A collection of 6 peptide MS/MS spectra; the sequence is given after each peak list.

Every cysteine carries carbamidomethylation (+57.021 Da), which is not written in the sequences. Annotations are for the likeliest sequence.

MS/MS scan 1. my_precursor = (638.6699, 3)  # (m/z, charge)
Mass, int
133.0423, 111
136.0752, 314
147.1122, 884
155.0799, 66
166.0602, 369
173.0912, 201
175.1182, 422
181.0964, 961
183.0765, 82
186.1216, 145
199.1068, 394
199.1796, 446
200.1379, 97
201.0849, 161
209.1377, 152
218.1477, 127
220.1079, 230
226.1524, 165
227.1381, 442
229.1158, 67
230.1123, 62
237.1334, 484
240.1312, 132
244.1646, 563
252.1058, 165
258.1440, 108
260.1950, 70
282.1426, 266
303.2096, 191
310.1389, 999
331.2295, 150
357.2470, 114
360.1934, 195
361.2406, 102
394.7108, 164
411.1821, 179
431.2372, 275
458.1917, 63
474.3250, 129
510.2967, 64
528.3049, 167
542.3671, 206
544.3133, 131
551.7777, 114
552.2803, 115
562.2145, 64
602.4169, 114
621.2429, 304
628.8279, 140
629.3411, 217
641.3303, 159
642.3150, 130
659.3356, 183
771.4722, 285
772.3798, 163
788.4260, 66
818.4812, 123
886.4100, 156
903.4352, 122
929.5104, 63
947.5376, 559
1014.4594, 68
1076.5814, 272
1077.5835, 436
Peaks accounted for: 136.08 Y immonium; 147.11 y1; 199.18 a2; 226.15 y2-H2O; 227.14 y2-NH3; 244.16 y2; 357.25 y3; 542.37 y5; 628.83 y11-NH3^2; 641.33 b5; 771.47 y7; 772.38 b6; 886.41 b7
ID: LINHYMNQETQGKLPK, 99%

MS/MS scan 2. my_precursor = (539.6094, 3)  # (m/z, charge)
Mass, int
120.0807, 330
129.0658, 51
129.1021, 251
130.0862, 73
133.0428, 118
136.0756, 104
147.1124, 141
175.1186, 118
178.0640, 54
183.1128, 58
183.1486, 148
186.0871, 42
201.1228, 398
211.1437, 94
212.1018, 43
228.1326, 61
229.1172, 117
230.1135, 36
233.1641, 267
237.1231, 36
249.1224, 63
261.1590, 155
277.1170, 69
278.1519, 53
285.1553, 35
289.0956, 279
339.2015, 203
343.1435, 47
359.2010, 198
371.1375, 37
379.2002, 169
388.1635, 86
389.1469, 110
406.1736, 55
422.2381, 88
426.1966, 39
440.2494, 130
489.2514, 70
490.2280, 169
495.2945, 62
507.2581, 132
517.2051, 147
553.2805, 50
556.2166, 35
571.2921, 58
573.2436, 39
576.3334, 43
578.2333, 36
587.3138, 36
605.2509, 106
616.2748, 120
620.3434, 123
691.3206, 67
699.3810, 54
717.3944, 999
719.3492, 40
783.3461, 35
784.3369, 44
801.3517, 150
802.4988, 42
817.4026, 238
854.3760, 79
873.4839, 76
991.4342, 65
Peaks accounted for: 129.10 y1-H2O; 130.09 y1-NH3; 133.04 C(cam) immonium; 147.11 y1; 183.15 internal PL-CO; 186.09 internal QG; 201.12 a2; 211.14 internal PL; 212.10 internal QT-H2O; 228.13 internal QV; 229.12 b2; 230.11 internal QT; 278.15 y2; 285.16 internal VQG; 289.10 internal CQ; 339.20 internal PLQ; 359.20 y6^2; 371.14 b3-H2O; 379.20 y3; 388.16 internal CQV; 389.15 b3; 440.25 internal PLQT; 489.25 y4-H2O; 490.23 y4-NH3; 507.26 y4; 517.21 b4; 571.29 internal PLQTM; 616.27 b5; 620.34 y5; 699.38 y6-H2O; 717.39 y6; 783.35 b7-H2O; 801.35 b7; 873.48 y8
ID: DLCQVQGVPLQTMK, 99%

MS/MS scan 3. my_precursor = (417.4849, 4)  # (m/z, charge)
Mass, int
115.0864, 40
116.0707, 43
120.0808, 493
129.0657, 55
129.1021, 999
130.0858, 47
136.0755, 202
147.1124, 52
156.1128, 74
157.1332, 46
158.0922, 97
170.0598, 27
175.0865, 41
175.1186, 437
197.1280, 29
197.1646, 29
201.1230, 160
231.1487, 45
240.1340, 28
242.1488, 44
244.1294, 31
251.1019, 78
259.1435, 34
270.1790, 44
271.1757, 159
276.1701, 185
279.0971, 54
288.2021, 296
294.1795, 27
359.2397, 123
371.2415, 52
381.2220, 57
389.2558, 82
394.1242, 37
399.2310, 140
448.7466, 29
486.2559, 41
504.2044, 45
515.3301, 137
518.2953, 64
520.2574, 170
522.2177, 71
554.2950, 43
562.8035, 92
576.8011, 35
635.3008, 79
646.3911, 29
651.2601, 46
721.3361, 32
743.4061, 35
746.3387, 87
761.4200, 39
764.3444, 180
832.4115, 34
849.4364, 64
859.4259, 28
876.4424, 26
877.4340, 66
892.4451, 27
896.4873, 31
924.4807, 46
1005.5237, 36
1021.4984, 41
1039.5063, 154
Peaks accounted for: 120.08 F immonium; 129.07 internal GA; 136.08 Y immonium; 158.09 y1-NH3; 175.12 y1; 242.15 internal GAL; 244.13 internal KD; 251.10 internal DY-CO; 259.14 b2-NH3; 270.18 internal LVG; 271.18 y2-NH3; 276.17 b2; 279.10 internal DY; 288.20 y2; 359.24 y3; 371.24 b3-H2O; 389.26 b3; 394.12 internal DYD; 399.23 y4-NH3; 486.26 internal LEKD; 515.33 y5; 518.30 b4; 520.26 b8^2; 522.22 internal KDYD; 576.80 b9^2; 646.39 b5; 743.41 b6-H2O; 761.42 b6; 896.49 a7; 924.48 b7; 1021.50 b8-H2O; 1039.51 b8
ID: FKLEKDYDLVGALR, 98%

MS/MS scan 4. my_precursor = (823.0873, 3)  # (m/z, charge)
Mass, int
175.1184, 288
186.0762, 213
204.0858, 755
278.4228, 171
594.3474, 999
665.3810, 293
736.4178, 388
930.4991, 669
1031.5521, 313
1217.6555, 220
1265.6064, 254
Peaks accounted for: 175.12 y1; 594.35 y5; 665.38 y6; 736.42 y7; 930.50 y9; 1031.55 y10; 1217.66 y12
ID: THLDRQESPSVSVTGHAAPGHKR, 90%

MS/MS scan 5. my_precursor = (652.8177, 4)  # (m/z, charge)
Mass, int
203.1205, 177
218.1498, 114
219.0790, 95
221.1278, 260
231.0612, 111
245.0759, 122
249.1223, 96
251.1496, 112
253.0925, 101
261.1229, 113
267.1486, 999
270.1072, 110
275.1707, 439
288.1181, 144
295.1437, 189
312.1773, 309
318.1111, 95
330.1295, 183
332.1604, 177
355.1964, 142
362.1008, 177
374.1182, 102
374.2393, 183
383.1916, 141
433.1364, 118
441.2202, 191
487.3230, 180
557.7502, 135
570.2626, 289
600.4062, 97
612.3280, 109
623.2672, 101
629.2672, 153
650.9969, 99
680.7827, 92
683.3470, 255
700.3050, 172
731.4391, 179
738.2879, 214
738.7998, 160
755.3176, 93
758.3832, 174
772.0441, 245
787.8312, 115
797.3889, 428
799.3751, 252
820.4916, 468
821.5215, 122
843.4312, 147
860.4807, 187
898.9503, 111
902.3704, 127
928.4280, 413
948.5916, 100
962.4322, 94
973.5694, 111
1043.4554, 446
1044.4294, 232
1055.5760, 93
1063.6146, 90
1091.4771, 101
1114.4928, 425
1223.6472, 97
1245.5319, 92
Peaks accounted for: 218.15 y2; 267.15 a2; 275.17 y3; 295.14 b2; 374.24 y4; 487.32 y5; 600.41 y6; 612.33 y11^2; 651.00 y17^3; 758.38 y13^2; 772.04 y20^3; 820.49 y8; 843.43 y15^2; 898.95 y16-NH3^2; 948.59 y9; 1063.61 y10; 1223.65 y11
ID: FFTFDHQAVYECDKGYILVGAK, 99%

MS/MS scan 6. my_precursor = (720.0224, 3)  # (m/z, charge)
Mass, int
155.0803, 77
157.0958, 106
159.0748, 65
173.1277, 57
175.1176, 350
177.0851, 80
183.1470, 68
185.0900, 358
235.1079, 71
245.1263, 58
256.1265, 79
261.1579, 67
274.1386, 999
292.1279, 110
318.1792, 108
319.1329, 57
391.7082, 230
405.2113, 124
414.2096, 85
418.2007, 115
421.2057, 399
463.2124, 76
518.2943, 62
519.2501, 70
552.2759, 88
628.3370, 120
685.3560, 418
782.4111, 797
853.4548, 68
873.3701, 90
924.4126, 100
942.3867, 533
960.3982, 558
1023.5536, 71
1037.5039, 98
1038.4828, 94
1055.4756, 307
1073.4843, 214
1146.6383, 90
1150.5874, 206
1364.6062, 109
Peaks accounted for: 157.10 internal PS-CO; 159.07 y2-H2O; 177.09 y2; 185.09 internal PS; 235.11 internal FS; 245.13 internal FP; 256.13 y3-H2O; 261.16 internal IF; 274.14 y3; 292.13 internal FSG; 318.18 internal GFL; 405.21 internal IFSG; 414.21 b3; 421.21 y4; 873.37 b8; 942.39 b9-H2O; 960.40 b9; 1055.48 b10-H2O; 1073.48 b10; 1364.61 b13
ID: IYHGSEADSIFSGFLIFPSA, 90%

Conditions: Digestion was done with trypsin.